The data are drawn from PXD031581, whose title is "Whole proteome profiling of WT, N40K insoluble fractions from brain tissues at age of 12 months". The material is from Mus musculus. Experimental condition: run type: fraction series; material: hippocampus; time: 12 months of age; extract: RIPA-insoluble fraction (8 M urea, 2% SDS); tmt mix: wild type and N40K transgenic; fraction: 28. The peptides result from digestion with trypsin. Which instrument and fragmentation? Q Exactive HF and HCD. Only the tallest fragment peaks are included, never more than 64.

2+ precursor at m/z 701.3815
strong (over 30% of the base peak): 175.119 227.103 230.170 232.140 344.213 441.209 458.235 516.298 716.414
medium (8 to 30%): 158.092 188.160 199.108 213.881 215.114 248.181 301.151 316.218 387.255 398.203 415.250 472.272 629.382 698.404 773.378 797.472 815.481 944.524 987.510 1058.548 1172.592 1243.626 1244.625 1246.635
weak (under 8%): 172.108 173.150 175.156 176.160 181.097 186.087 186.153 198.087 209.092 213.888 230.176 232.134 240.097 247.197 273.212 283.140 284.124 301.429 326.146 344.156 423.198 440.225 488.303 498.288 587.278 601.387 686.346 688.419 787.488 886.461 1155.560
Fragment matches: none
Leading candidate: unknown